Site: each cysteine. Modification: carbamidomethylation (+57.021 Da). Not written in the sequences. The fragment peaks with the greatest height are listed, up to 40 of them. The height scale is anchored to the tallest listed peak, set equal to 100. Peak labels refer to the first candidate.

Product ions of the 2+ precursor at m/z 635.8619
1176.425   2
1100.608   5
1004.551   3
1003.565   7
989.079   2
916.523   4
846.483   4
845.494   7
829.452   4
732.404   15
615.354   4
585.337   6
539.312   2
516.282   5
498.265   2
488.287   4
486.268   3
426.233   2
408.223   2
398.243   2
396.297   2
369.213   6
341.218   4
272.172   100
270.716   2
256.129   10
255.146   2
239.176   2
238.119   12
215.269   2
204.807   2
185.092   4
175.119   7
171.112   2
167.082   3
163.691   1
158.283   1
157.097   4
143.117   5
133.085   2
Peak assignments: [(143.117, "a2"), (157.097, "int. PS-28"), (167.082, "int. PS-18"), (171.112, "b2"), (175.119, "y1"), (185.092, "int. PS"), (238.119, "int. PSA-18"), (255.146, "y2-17"), (256.129, "int. PSA"), (272.172, "y2"), (369.213, "int. LPSA"), (408.223, "b5-18"), (426.233, "b5"), (486.268, "y4"), (516.282, "int. PSALF"), (539.312, "b6"), (585.337, "y5"), (615.354, "int. PSALFV"), (732.404, "y6"), (845.494, "y7"), (916.523, "y8"), (1003.565, "y9"), (1100.608, "y10")]
Possible identities: {"GLPSALFVVDPR": 0.99}
Chemical formula: C59H95N15O16
Calculated mass: 1269.7081 Da
Explained intensity: 85%
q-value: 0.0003
Measured neutral mass: 1269.709 Da
Stretches of unproven order: G1-L2, V9-D10

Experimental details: Cleavage enzyme: trypsin. MS/MS on Q Exactive HF, fragmentation by HCD.